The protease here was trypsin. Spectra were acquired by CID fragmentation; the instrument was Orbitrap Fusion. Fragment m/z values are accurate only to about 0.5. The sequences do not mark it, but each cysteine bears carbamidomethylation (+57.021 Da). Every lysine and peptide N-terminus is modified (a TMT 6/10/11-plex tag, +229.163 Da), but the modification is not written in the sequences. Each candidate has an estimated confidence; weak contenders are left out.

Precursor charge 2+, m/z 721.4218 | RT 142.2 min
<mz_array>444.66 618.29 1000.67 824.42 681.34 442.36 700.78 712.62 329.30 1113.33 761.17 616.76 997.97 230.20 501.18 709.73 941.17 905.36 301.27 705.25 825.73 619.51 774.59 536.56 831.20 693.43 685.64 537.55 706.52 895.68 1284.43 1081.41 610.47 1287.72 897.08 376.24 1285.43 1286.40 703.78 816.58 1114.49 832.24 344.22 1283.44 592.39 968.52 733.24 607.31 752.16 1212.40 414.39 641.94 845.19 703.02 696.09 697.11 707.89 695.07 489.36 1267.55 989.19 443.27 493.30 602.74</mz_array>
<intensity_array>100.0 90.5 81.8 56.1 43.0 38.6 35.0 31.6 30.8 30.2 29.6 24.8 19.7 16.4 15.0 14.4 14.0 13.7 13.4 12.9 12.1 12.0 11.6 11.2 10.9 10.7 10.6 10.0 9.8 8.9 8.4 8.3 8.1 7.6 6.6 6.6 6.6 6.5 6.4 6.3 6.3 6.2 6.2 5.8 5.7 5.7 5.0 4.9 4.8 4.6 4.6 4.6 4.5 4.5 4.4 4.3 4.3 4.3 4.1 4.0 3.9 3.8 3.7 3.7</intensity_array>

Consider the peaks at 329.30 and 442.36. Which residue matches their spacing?
Here the gap is 113.06, a match for leucine or isoleucine (L/I) with its residue mass of 113.08.

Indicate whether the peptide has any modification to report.
No modifications to list.

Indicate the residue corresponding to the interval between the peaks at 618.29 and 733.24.
The observed gap, 114.95, agrees with the residue mass of aspartate (D), 115.03.

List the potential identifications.
VLPAVDGSIWR
Certainty: confident, 99%

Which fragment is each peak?
301.27 a1, 329.30 b1, 344.22 y2-NH3, 414.39 a2, 442.36 b2, 443.27 b2 M+1, 501.18 y9²⁺, 592.39 b4-H2O, 610.47 b4, 618.29 y5, 709.73 b5, 712.62 precursor-H2O²⁺, 733.24 y6, 824.42 b6, 968.52 b8, 1000.67 y9, 1113.33 y10, 1114.49 y10 M+1